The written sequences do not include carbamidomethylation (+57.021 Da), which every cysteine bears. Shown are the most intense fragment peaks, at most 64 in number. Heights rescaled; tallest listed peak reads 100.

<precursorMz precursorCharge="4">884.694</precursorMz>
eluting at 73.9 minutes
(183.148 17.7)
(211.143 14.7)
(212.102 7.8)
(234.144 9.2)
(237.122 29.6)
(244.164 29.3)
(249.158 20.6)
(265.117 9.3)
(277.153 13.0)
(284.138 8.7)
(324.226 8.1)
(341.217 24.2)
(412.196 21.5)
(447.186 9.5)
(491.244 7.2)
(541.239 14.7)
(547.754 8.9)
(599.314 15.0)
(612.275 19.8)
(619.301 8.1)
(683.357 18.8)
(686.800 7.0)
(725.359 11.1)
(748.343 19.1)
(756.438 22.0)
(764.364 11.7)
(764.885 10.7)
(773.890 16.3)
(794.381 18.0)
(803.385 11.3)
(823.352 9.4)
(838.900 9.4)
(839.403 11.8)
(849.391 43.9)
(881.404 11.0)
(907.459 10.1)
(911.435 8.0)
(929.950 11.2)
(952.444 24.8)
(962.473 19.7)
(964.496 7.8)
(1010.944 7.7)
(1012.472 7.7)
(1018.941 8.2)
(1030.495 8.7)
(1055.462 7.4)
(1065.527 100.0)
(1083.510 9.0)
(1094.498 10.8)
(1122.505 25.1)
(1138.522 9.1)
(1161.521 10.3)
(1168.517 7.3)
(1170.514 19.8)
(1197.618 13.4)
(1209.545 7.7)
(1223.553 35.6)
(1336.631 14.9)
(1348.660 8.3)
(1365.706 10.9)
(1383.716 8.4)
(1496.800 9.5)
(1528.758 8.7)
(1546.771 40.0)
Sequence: VQESAHQTALPWQEALSIPLLTCLTEQEQSK (confidence 99%)
Modifications: only the fixed ones; Molecular formula: C154H247N41O52S; Theoretical neutral mass: 3534.7664 Da; Explained intensity: 61%; Neutral mass: 3534.747 Da; Order taken from the database: V1-T8, P11-W12, Q13-E14, L16-I18, E28-Q29, S30-K31
Identified fragments:
| m/z | ion |
|---|---|
| 234.144 | y2 |
| 491.244 | y4 |
| 619.301 | y5 |
| 748.343 | y6 |
| 849.391 | y7 |
| 962.473 | y8 |
| 1122.505 | y9 |
| 1223.553 | y10 |
| 612.275 | y10(2+) |
| 1336.631 | y11 |
| 725.359 | y12(2+) |
| 1546.771 | y13 |
| 773.890 | y13(2+) |
| 881.404 | b8 |
| 952.444 | b9 |
| 1065.527 | b10 |
| 1348.660 | b12 |
| 803.385 | b14(2+) |
| 838.900 | b15(2+) |
| 237.122 | y4-18(2+) |
| 1528.758 | y13-18 |
| 764.885 | y13-18(2+) |
| 794.381 | b14-18(2+) |
| 929.950 | b17-18(2+) |
| 183.148 | int(LP-28) |
| 211.143 | int(LP) |
| 284.138 | int(PW) |
| 324.226 | int(IPL) |
| 412.196 | int(PWQ) |
| 541.239 | int(PWQE) |
| 839.403 | b15(2+) isotope |

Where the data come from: Digestion: trypsin. The mass spectrometer used was Orbitrap Fusion Lumos, with HCD as the fragmentation method.